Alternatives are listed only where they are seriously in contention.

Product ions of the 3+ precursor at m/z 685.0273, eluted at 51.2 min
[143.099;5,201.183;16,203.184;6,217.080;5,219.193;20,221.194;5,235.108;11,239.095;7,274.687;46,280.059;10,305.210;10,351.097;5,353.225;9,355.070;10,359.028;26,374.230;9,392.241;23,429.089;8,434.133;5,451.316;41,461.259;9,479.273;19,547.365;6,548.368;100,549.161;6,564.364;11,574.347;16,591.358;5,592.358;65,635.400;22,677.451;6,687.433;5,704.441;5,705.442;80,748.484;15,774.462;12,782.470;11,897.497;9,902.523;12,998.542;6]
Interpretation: [+304.2054]-SSLIC[+47.9847]QATDFSPK[+304.2054] - 40%
Observed mass: 2052.060 Da
Marked peaks:
- y1 +K[+304.2054], 451.316
- y2 +P, 548.368
- y2^2, 274.687
- y3 +S, 635.400
- y4 +F, 782.470
- y5 +D, 897.497
- y6 +T, 998.542
- b1 +[+304.2054]-S, 392.241
- b2 +S, 479.273
- b3 +L, 592.358
- b4 +I, 705.442
- b2-H2O, 461.259
- b3-H2O, 574.347
- b4-H2O, 687.433
- a3, 564.364
- a4, 677.451
- internal TD, 217.080
- internal FS, 235.108
- internal C[+47.9847]Q, 280.059
- internal C[+47.9847]QA, 351.097
- tag ion, 305.210

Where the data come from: Organism(s): Bos taurus. Serum depleted of abundant proteins (ProteoMiner), trypsin digested, iTRAQ 8-plex labelled, pooled, high-pH reversed-phase fractionated; nanoLC C18 on Orbitrap Fusion Lumos, positive DDA. Sample conditions: material: serum; extract: abundant protein depletion (ProteoMiner), tryptic peptides. Proteolysis was carried out with trypsin. Fragmentation was done with HCD.